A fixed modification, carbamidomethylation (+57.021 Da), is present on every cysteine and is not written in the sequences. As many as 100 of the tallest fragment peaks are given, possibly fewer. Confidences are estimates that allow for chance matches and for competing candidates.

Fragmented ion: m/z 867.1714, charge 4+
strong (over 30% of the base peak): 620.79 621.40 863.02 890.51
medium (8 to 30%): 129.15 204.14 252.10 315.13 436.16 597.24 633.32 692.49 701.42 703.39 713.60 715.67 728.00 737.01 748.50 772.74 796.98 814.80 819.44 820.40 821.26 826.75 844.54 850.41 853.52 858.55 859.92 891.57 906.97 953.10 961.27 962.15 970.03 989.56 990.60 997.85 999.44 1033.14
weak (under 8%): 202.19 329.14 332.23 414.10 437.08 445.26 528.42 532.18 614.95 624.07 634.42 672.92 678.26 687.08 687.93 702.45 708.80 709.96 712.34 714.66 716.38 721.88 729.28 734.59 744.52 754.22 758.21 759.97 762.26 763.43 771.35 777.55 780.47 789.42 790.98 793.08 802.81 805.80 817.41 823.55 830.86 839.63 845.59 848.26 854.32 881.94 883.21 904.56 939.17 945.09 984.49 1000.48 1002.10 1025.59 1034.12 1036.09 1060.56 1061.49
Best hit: ETMTFHHDKHHAAYTNKLNEAVAADTSLQGK
Confidence: confident, 99%
Formula: C149H229N45O49S | Monoisotopic mass: 3464.6531 Da | Intensity explained: 30% | Bonds covered: 13 of 30 | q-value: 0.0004 | Precursor neutral mass: 3464.656 Da | Order not shown by the fragments: E1-D8, K9-H11, A13-T15, N16-K17, L18-E20, T26-L28, G30-K31
Peaks accounted for: 129.15 y1-18, 204.14 y2, 315.13 y3-17, 332.23 y3, 633.32 y6, 634.42 y6 M+1, 701.42 b11^2+, 737.01 b12^2+, 748.50 y7, 772.74 b13^2+ or y15^2+, 819.44 y8, 820.40 y8 M+1, 826.75 b21^3+, 863.02 precursor-18^4+, 890.51 y9, 891.57 y9 M+1, 904.56 b15^2+, 989.56 y10, 990.60 y10 M+1, 997.85 y19^2+, 999.44 b8, 1000.48 b8 M+1, 1025.59 b17^2+, 1033.14 y20^2+, 1060.56 y11, 1061.49 y11 M+1

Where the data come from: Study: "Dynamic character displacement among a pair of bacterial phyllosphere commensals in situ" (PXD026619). The study covers Rhizobium sp. Leaf68 and Sphingomonas sp. Leaf257. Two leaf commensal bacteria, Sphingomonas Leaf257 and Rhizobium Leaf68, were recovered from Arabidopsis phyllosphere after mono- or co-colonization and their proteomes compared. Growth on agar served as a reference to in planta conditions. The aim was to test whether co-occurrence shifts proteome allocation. Digest: trypsin. MS instrument: Orbitrap Fusion | fragmentation: HCD. Fragments were measured at unit resolution, so match them within 0.5 m/z.